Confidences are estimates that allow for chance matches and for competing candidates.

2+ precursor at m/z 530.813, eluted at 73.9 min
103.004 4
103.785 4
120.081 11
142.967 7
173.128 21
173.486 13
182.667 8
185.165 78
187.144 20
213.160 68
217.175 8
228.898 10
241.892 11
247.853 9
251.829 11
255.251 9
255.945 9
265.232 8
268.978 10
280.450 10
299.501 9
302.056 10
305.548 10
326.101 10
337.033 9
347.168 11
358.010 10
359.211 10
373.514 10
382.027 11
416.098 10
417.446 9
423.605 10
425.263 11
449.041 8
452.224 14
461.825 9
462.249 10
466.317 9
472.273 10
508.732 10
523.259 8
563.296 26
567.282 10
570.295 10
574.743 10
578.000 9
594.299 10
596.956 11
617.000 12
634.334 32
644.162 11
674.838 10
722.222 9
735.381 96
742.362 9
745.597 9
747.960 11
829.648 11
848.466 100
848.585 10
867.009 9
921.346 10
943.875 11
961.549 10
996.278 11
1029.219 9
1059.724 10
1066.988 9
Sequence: VLLTATGVMR
Est. probability: 0.99
Runners-up: nothing close
PTMs: none
Cleavages seen: 6 of 9
Order not shown by the fragments: G7-R10
Annotation: [(185.165, "a2"), (213.160, "b2"), (462.249, "y4"), (472.273, "y9-H2O++"), (563.296, "y5"), (634.334, "y6"), (735.381, "y7"), (848.466, "y8"), (961.549, "y9")]

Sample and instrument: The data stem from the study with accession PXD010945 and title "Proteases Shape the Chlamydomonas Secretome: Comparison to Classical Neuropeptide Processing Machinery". Sample organism: Chlamydomonas reinhardtii. Sample details: material: soluble secretome of mating gametes; extract: SDS-PAGE gel slice, tryptic digest. Protease: trypsin. Data were collected on Orbitrap Fusion.